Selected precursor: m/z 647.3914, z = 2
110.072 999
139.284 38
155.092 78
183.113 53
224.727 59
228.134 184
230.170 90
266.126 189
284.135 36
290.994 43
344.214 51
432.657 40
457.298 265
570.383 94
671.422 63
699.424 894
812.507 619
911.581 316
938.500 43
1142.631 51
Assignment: (+229.16)-NIIELVHQV
ID confidence: 0.99
PTMs: a TMT 6/10/11-plex tag on the N-terminus
Theoretical neutral mass: 1292.7655 Da
Mass error: +2.1 ppm
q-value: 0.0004
From protein: Tyrosine-protein kinase SYK (SYK, P43405)
Location: 470-478
Species: Homo sapiens
Cleavage: one end was not made by the enzyme
Order not shown by the fragments: H7-V9
Fragment assignments:
110.07: immonium H
699.42: b4
812.51: b5
911.58: b6
457.30: b2
266.13: int HQ
228.13: y2-H2O
570.38: b3
230.17: whole tag
344.21: b1

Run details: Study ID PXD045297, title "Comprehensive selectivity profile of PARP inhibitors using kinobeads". The origin of the sample is Homo sapiens. The sample: material: lysate mix of HEK293, K-562, HepG2 cells and placenta; method: kinobeads pull-down, TMT labelled. Digestion was done with trypsin.